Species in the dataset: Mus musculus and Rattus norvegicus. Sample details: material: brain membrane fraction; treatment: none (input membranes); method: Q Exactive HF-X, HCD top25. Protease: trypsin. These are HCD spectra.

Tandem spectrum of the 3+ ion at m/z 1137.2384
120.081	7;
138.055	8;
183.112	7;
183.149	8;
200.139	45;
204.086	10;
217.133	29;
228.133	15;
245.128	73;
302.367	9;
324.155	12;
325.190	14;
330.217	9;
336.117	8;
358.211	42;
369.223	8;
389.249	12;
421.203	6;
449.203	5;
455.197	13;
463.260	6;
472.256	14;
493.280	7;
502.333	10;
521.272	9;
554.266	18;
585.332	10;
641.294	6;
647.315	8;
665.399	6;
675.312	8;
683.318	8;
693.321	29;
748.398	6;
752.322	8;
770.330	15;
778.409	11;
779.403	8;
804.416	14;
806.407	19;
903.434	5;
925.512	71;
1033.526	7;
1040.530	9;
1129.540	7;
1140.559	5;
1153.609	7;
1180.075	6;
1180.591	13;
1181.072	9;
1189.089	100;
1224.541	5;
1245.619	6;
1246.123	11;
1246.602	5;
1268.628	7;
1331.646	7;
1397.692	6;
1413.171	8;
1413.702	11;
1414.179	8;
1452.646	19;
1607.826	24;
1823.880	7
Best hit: NLPFIYGDIPPEMVSEPLEDLDPYYINKK (99%)
Molecular formula: C159H237N33O48S; Order taken from the database: N1-L2, G7-D8, P11-V14, S15-E16, P17-L18, P23-Y24, N27-K29
Peak labels: 120.08: immonium F, 200.14: a2, 217.13: internal PF-CO, 228.13: b2, 245.13: internal PF, 324.16: internal PPE, 325.19: b3, 336.12: internal YGD, 358.21: internal LPF, 389.25: y3, 449.20: internal IYGD, 455.20: internal PPEM, 463.26: y7 2+, 472.26: b4, 502.33: y4, 521.27: internal PFIY, 554.27: internal YYIN, 585.33: b5, 641.29: internal PPEMVS, 665.40: y5, 683.32: internal PLEDLD, 693.32: internal PFIYGD, 748.40: b6, 779.40: internal PYYINK, 804.42: y13 2+, 903.43: b8-NH3, 925.51: y7, 1033.53: b9, 1040.53: y8, 1140.56: y19 2+, 1153.61: y9, 1180.08: y20-H2O 2+, 1180.59: y20-NH3 2+, 1189.09: y20 2+, 1245.62: y21 2+, 1246.12: y21 2+ isotope, 1268.63: y10, 1331.65: y23 2+, 1397.69: y11, 1413.17: y24 2+, 1607.83: y13, 1823.88: y15